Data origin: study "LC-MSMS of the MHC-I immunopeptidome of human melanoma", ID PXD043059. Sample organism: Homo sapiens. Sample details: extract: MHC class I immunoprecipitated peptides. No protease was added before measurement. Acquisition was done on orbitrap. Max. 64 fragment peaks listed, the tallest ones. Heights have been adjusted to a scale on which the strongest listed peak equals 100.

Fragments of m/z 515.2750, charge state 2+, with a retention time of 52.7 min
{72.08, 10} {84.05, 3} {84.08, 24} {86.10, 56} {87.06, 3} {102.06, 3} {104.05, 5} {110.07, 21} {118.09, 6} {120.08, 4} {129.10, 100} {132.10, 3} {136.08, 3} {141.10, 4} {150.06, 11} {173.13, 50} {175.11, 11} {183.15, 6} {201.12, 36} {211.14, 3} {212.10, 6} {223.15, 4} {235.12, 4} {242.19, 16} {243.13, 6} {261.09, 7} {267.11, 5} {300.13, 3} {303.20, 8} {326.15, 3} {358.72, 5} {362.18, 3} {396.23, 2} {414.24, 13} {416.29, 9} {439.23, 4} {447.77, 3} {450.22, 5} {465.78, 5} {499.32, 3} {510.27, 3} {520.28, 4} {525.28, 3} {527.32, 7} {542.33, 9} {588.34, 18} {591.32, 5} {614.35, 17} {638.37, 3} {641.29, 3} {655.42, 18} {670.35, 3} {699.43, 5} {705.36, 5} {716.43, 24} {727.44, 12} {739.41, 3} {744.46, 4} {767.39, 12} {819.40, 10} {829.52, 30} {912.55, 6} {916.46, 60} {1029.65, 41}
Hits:
* LPNNAKLEM 99%
Share of listed intensity explained: 29%
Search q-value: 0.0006
From protein: Tether containing UBX domain for GLUT4 (ASPSCR1, Q9BZE9)
Neutral mass: 1028.535 Da
Peak annotations:
{72.08, 10}[unknown] {84.05, 3}[Imm-E-18] {84.08, 24}[Imm-K-17] {86.10, 56}[Imm-L/I] {87.06, 3}[Imm-N] {102.06, 3}[Imm-E] {104.05, 5}[Imm-M] {110.07, 21}[unknown] {118.09, 6}[unknown] {120.08, 4}[unknown] {129.10, 100}[unknown] {132.10, 3}[unknown] {136.08, 3}[unknown] {141.10, 4}[unknown] {150.06, 11}[y1] {173.13, 50}[unknown] {175.11, 11}[unknown] {183.15, 6}[a2] {201.12, 36}[unknown] {211.14, 3}[b2] {212.10, 6}[unknown] {223.15, 4}[unknown] {235.12, 4}[unknown] {242.19, 16}[unknown] {243.13, 6}[unknown] {261.09, 7}[y2-18] {267.11, 5}[unknown] {300.13, 3}[int NNA] {303.20, 8}[unknown] {326.15, 3}[int PNN] {358.72, 5}[unknown] {362.18, 3}[unknown] {396.23, 2}[unknown] {414.24, 13}[unknown] {416.29, 9}[unknown] {439.23, 4}[b4] {447.77, 3}[unknown] {450.22, 5}[y8-17^2] {465.78, 5}[unknown] {499.32, 3}[unknown] {510.27, 3}[b5] {520.28, 4}[y4] {525.28, 3}[int PNNAK] {527.32, 7}[unknown] {542.33, 9}[unknown] {588.34, 18}[unknown] {591.32, 5}[y5] {614.35, 17}[unknown] {638.37, 3}[b6] {641.29, 3}[unknown] {655.42, 18}[unknown] {670.35, 3}[unknown] {699.43, 5}[unknown] {705.36, 5}[y6] {716.43, 24}[unknown] {727.44, 12}[unknown] {739.41, 3}[unknown] {744.46, 4}[unknown] {767.39, 12}[unknown] {819.40, 10}[y7] {829.52, 30}[unknown] {912.55, 6}[unknown] {916.46, 60}[y8] {1029.65, 41}[unknown]
Likely also present: SLLKGDLKGV (2+, m/z 515.32): y1 (118.09) | y2 (175.11) | b2 (201.12) | y3 (303.20) | y4 (416.29) | b5 (499.32) | y6 (588.34) | b6 (614.35) | y7 (716.43) | b7 (727.44) | y8 (829.52)